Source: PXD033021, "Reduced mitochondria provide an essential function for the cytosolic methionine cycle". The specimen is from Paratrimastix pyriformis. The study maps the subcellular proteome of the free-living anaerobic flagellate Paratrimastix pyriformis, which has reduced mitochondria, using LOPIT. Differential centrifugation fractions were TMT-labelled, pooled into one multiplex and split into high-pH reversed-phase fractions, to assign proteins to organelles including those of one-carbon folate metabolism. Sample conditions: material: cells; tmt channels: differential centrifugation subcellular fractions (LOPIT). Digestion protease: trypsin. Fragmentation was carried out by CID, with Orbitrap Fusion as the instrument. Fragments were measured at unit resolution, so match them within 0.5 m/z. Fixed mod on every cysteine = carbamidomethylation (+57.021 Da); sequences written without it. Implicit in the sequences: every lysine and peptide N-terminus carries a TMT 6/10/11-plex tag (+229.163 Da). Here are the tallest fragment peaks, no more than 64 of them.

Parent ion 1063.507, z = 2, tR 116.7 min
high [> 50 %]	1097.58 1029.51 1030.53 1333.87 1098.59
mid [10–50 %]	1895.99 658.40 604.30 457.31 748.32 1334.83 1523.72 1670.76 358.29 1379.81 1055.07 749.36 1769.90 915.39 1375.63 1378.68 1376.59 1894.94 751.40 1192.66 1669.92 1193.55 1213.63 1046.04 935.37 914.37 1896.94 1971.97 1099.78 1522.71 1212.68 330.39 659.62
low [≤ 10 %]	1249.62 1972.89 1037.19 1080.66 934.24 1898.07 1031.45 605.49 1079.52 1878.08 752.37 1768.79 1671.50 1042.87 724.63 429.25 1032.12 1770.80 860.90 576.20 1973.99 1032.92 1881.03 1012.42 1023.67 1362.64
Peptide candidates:
1. QVFFYDYGEGSSGIDGR, 99%
Explained intensity: 49%; Bond coverage: 10 of 16; From protein: Uncharacterized protein (PAPYR_3669, A0ABQ8UM69); Precursor neutral mass: 2124.999 Da; Order taken from the database: G10-S11, S12-D15, G16-R17
Peaks accounted for:
- 1097.58: y11
- 1029.51: b6
- 1098.59: y11 M+1
- 604.30: y6
- 457.31: b2
- 748.32: y8
- 358.29: b1
- 1375.63: y13
- 1378.68: b9
- 1376.59: y13 M+1
- 1894.94: b15
- 751.40: b4
- 1192.66: b7
- 1669.92: y15
- 1193.55: b7 M+1
- 914.37: b5
- 1522.71: y14 or b11
- 1212.68: y12
- 330.39: a1
- 1249.62: b8
- 605.49: y6 M+1
- 1079.52: y11-H2O
- 752.37: b4 M+1
- 1768.79: y16
- 429.25: a2
- 1012.42: b6-NH3